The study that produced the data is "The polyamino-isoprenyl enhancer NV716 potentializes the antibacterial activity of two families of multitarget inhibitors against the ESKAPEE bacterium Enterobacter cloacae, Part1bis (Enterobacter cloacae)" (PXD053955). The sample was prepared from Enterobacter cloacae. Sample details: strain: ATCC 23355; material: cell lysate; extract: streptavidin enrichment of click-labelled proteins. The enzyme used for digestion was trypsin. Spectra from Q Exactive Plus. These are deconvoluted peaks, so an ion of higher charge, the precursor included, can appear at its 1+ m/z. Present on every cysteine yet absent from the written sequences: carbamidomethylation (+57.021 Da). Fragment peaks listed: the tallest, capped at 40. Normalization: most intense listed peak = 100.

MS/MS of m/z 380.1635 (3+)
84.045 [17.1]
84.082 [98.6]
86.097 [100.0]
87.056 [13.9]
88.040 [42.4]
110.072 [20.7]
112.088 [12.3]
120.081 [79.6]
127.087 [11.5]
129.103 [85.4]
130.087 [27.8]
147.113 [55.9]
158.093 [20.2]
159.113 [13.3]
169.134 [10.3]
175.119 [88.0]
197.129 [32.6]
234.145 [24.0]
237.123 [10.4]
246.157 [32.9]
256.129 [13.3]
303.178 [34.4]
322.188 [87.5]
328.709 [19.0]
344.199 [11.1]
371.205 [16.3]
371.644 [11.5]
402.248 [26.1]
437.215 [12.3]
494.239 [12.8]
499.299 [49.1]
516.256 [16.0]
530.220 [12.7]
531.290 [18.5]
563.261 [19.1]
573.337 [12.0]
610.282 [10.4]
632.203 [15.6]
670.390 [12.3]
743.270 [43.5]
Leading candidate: KDNGDDGDFR, almost certain
Calculated mass: 1137.4687 Da; Source protein: Erythronate-4-phosphate dehydrogenase (pdxB, A0A330GHD9); Protein's organism: Enterobacter cloacae; Precursor neutral mass: 1137.469 Da
Ions assigned: Imm-K-17 at 84.082, y1 at 175.119, y2 at 322.188, Imm-F at 120.081, Imm-D at 88.040, y1-17 at 158.093, Imm-N at 87.056, y4 at 494.239, b5 at 530.220, Imm-R-17 at 112.088, y3 at 437.215